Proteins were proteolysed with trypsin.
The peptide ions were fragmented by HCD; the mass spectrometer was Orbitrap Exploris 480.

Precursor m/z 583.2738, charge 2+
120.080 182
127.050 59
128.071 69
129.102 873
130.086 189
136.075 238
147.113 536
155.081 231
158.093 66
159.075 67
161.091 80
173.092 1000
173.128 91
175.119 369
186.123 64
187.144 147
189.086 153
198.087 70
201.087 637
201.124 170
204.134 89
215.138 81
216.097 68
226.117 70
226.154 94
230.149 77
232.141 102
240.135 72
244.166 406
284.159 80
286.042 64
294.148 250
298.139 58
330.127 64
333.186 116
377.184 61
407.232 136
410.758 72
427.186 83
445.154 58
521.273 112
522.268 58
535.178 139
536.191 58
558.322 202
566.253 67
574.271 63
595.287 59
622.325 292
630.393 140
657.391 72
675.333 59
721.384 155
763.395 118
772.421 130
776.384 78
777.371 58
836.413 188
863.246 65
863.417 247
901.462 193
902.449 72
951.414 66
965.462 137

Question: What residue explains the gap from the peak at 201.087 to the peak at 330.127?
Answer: The difference is 129.040, which corresponds to glutamate (E), residue mass 129.043.

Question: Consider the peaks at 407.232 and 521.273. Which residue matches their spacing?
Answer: The observed gap, 114.041, agrees with the residue mass of asparagine (N), 114.043.

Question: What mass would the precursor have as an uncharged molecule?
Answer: With 1.00728 as the proton mass, (m/z − 1.00728) × 2 = 1164.533 Da.

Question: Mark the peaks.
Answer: 147.113 is y1 | 294.148 is y2 | 407.232 is y3 | 521.273 is y4 | 622.325 is y5 | 721.384 is y6 | 836.413 is y7 | 965.462 is y8 | 201.087 is b2 | 330.127 is b3 | 445.154 is b4 | 129.102 is y1-H2O | 130.086 is y1-NH3 | 230.149 is y2-CH4SO | 558.322 is y5-CH4SO | 657.391 is y6-CH4SO | 772.421 is y7-CH4SO | 901.462 is y8-CH4SO | 173.092 is a2 | 574.271 is precursor-H2O(2+)

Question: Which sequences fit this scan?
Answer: AEEDVTNIM(+15.99)K, secure, 99%

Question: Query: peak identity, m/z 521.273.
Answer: Identity of m/z 521.273: y4 - the last 4 residues (NIMK), charge 1+.

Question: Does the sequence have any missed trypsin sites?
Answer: It has none.

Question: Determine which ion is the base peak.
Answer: m/z 173.092 is a2: the first 2 residues (AE), charge 1+, minus CO.

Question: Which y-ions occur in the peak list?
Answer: y1, y2, y3, y4, y5, y6, y7 and y8.